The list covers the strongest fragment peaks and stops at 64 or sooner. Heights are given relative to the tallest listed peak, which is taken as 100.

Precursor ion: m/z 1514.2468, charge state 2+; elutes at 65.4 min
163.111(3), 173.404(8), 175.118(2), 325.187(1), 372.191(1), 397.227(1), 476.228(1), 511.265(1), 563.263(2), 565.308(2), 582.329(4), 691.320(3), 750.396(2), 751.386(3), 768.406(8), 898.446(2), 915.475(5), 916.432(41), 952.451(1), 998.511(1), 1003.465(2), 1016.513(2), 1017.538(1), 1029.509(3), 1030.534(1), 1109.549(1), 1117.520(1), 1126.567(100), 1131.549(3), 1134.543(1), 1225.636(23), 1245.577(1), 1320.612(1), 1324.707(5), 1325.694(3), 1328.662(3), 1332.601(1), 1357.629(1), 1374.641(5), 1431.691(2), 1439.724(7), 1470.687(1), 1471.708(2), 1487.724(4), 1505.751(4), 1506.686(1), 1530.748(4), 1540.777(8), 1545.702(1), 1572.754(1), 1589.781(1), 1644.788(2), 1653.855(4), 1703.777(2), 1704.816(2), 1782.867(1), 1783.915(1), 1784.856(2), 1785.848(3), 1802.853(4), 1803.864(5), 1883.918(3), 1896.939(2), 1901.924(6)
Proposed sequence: SAVNPLWFTDNELTDVVPLPQQSWDR, firm
Modifications: none
Monoisotopic mass: 3026.4774 Da
Mass error: +0.5 ppm
Explained intensity: 87%
Bonds covered: 19 of 25
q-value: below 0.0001
Protein's organism: Ferrimicrobium acidiphilum
Precursor neutral mass: 3026.479 Da
Order not shown by the fragments: S1-N4, P5-L6, P20-Q21, W24-D25
Peak identities:
- 175.118: y1 +R
- 476.228: y3 +WD
- 563.263: y4 +S
- 691.320: y5 +Q
- 916.432: y7 +PQ
- 1029.509: y8 +L
- 1126.567: y9 +P
- 1225.636: y10 +V
- 1324.707: y11 +V
- 1439.724: y12 +D
- 1540.777: y13 +T
- 1653.855: y14 +L
- 1782.867: y15 +E
- 1896.939: y16 +N
- 1328.662: y22²⁺
- 372.191: b4
- 582.329: b6 +PL
- 768.406: b7 +W
- 915.475: b8 +F
- 1016.513: b9 +T
- 1131.549: b10 +D
- 1245.577: b11 +N
- 1374.641: b12 +E
- 1487.724: b13 +L
- 1703.777: b15 +TD
- 1802.853: b16 +V
- 1901.924: b17 +V
- 1109.549: y9-NH3
- 565.308: b6-NH3
- 750.396: b7-H2O
- 751.386: b7-NH3
- 898.446: b8-NH3
- 998.511: b9-H2O
- 1357.629: b12-NH3
- 1470.687: b13-NH3
- 1784.856: b16-H2O
- 1785.848: b16-NH3
- 1883.918: b17-H2O
- 1505.751: precursor-NH3²⁺
- 325.187: internal-NPL
- 397.227: internal-PLW
- 511.265: internal-NPLW
- 1803.864: b16 M+1

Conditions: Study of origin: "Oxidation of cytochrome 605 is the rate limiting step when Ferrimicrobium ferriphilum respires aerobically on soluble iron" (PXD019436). Origin (species): Ferrimicrobium acidiphilum DSM 19497. Sample conditions: strain: DSM 19497; material: cells. The proteins had been digested by trypsin. Instrument: Orbitrap Fusion, HCD.